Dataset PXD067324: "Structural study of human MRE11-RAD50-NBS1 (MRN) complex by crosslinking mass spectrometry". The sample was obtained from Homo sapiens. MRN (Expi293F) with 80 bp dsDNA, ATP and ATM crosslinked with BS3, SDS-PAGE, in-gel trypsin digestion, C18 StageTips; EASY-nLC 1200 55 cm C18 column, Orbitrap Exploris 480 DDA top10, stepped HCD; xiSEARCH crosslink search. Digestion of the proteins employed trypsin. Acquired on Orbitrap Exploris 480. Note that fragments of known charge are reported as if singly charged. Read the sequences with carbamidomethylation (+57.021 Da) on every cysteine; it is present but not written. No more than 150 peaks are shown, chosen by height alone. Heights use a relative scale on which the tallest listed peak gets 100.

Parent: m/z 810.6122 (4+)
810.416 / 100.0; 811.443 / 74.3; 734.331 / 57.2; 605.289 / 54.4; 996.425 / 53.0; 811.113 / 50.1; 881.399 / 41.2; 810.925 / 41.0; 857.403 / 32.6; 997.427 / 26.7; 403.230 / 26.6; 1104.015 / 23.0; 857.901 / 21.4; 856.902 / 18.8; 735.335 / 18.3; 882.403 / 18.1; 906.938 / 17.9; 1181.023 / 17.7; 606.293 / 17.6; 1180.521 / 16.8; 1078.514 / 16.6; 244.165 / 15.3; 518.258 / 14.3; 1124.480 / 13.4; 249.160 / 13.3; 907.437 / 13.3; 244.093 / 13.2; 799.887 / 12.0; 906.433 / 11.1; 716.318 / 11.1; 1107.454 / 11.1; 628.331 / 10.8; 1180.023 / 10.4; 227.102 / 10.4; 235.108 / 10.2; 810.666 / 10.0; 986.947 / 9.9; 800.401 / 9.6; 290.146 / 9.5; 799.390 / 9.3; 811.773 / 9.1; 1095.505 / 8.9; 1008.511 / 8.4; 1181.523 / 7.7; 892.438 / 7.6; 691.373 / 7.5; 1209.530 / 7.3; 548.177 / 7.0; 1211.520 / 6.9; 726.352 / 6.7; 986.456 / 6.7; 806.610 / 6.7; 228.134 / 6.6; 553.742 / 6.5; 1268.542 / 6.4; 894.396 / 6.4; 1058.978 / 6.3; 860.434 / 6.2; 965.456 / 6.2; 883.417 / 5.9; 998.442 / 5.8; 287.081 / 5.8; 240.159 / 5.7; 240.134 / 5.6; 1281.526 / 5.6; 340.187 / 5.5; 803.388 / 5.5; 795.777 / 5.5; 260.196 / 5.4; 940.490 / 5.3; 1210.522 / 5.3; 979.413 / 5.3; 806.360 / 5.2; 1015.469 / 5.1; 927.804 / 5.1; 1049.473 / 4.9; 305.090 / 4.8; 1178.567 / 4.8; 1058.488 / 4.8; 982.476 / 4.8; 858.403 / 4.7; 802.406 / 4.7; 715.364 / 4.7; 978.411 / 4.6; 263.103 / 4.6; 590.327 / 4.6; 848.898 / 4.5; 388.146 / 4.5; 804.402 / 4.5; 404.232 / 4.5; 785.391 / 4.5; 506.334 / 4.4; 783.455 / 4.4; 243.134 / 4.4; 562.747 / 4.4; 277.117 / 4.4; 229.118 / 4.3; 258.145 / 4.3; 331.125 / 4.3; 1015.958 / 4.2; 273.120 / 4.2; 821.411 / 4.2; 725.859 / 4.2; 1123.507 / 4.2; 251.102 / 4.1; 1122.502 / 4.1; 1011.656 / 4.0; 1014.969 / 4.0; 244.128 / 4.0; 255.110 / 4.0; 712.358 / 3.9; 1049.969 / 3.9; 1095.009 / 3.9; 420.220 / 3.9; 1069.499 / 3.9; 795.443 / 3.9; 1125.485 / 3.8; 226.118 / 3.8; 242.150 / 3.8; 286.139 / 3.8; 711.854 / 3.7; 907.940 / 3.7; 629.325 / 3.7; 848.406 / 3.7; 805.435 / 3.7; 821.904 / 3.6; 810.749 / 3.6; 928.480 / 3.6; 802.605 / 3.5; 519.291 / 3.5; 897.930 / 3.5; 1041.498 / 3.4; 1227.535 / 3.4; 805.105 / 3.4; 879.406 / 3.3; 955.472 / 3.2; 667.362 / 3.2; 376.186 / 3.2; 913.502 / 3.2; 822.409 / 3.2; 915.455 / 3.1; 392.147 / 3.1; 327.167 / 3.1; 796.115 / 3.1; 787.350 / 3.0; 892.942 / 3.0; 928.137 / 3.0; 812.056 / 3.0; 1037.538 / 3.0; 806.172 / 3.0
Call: KEEQLSSYEDKLFDVCGSQDFESDLDR
Confidence in the match: 99%
Modified residues: only the fixed ones
Formula: C137H207N35O54S
Error: -1.6 ppm
Matched intensity: 53%
Cleavages seen: 19 of 26
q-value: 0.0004
Source protein: DNA repair protein RAD50 (RAD50, Q92878)
Position in protein: 618-644
Precursor neutral mass: 3238.420 Da
Order not shown by the fragments: K1-E2, E3-L5, S7-Y8, E9-D10, K11-L12, D26-R27
Peaks accounted for:
y2: 290.15
y3: 403.23
y4: 518.26
y5: 605.29
y6: 734.33
y7: 881.40
y8: 996.43
y9: 1124.48
y9^2: 562.75
y10: 1211.52
y11: 1268.54
y17^2: 1015.96
b2: 258.15
b5: 628.33
b6: 715.36
b8: 965.46
b10: 1209.53
b12^2: 725.86
b13^2: 799.39
b14^2: 856.90
b15^2: 906.43
b16^2: 986.46
b17^2: 1014.97
b18^2: 1058.49
b19^2: 1122.50
b20^2: 1180.02
y2-NH3: 273.12
y6-H2O: 716.32
y8-H2O: 978.41
y8-NH3: 979.41
y9-NH3: 1107.45
y9-H2O^2: 553.74
b2-H2O: 240.13
b15-NH3^2: 897.93
b18-H2O^2: 1049.47
precursor-NH3^4: 806.36
internal DL: 229.12
internal FD-CO: 235.11
internal QL: 242.15
internal QD: 244.09
internal DK: 244.13
internal SY: 251.10
internal FD: 263.10
internal FE: 277.12
internal CGS-H2O: 287.08
internal CGS: 305.09
internal SQD: 331.13
internal LFD: 376.19
internal GSQD: 388.15
internal DFE: 392.15
y3+i: 404.23
y5+i: 606.29
y6+i: 735.34
b13^2+i: 799.89
precursor-NH3^4+i: 806.61
b14^2+i: 857.40
b14^2+2i: 857.90
b14^2+3i: 858.40
y7+i: 882.40
b15^2+i: 906.94
b15^2+2i: 907.44
b15^2+3i: 907.94
y8+i: 997.43
b17^2+i: 1015.47
b18-H2O^2+i: 1049.97
y9+i: 1125.49
b20^2+i: 1180.52
b20^2+2i: 1181.02
b20^2+3i: 1181.52